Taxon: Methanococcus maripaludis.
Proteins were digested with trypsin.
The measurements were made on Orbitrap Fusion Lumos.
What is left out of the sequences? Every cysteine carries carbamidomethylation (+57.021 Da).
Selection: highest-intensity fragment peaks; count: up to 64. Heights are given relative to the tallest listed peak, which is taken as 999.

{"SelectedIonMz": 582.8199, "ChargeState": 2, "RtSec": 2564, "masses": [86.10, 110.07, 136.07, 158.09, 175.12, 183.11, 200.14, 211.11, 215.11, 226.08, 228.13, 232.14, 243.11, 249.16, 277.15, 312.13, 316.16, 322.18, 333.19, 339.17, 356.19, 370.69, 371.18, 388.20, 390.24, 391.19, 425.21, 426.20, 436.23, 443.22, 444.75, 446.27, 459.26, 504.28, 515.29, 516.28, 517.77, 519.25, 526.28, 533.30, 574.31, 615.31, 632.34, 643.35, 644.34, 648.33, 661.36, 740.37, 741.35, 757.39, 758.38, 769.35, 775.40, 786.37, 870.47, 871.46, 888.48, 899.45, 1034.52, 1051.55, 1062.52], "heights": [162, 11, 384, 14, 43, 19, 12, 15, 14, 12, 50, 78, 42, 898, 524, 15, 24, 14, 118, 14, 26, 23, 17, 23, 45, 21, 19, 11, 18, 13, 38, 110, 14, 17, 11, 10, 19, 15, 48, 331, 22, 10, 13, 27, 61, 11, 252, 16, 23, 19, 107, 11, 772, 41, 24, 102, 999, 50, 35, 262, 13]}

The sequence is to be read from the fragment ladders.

A neutral mass of 1163.625 Da follows from the precursor at m/z 582.8199 with charge 2+.

Start at 19.018 (water plus a proton) and follow the y series from the C-terminus:
y1 175.12: +156.10 = R
y2 232.14: +57.02 = G
y3 333.19: +101.05 = T
y4 446.27: +113.08 = L/I
y5 533.30: +87.03 = S
y6 661.36: +128.06 = Q
y7 775.40: +114.04 = N
y8 888.48: +113.08 = L/I
y9 1051.55: +163.07 = Y
Step from the final y ion to the whole peptide (MH+): 113.08 = L/I

b ions: N-terminus first, starting mass one proton (1.007):
b2 277.15: +276.14 = a gap that may be L/I + Y (this step gives no order)
b3 390.24: +113.09 = L/I
b4 504.28: +114.04 = N
b5 632.34: +128.06 = Q

Matched to IYLNQSLTGR, 1163.630 Da calc. Note that the steps do not separate L from I.

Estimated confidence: very strong, 99%
Interpreted peaks: y8 888.48, a2 249.16, y7 775.40, b2 277.15, imm Y 136.07, y5 533.30, y9 1051.55, y6 661.36, imm L/I 86.10, y3 333.19, y4 446.27, y7-NH3 758.38, y8-NH3 871.46, y2 232.14, y6-NH3 644.34, LN internal 228.13, y9++ 526.28, b3 390.24, y1 175.12, NQ internal 243.11, y8++ 444.75, y9-NH3 1034.52, y6-H2O 643.35, LNQ internal 356.19, y8-H2O 870.47, y3-NH3 316.16, y7++ 388.20, prec-NH3++ 574.31, YLN internal 391.19, y9-NH3++ 517.77, y7-H2O 757.39, y8-NH3++ 436.23, b4 504.28, YLNQ internal 519.25, y6-H2O++ 322.18, y2-NH3 215.11, y1-NH3 158.09, b5 632.34, LNQS internal 443.22, LN-CO internal 200.14, y5-H2O 515.29, y5-NH3 516.28, b5-NH3 615.31